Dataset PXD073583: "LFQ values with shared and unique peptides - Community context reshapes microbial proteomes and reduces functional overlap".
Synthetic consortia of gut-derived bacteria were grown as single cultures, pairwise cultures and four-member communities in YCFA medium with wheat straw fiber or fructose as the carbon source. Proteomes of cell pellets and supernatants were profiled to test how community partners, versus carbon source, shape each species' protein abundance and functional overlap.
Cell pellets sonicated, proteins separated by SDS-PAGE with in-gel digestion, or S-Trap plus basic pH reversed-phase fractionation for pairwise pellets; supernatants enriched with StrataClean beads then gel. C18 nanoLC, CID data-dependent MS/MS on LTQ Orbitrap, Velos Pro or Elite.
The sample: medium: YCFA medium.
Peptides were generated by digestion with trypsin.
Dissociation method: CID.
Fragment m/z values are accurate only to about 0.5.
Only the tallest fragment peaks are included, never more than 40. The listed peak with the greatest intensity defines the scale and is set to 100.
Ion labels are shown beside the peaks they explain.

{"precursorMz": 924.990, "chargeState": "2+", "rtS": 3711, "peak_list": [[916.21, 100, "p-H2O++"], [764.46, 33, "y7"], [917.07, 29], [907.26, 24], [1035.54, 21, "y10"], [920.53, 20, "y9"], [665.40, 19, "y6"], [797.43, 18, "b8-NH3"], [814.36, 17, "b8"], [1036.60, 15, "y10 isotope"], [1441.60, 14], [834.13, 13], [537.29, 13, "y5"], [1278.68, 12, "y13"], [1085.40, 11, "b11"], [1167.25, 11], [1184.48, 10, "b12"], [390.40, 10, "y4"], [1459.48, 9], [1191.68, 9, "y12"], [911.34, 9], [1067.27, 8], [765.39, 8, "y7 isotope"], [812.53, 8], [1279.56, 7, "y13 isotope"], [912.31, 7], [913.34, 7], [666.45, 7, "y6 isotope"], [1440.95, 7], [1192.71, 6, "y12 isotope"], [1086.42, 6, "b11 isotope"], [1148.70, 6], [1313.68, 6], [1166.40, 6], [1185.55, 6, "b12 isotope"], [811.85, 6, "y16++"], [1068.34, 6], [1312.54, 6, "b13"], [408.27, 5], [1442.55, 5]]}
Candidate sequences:
#1 LLENTSGVDGVVQFGSVK	high
Modified residues: none
Intensity explained: 66%
Cleavages seen: 9 of 17
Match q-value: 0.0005
Taxon: Butyrivibrio fibrisolvens
Neutral mass: 1847.965 Da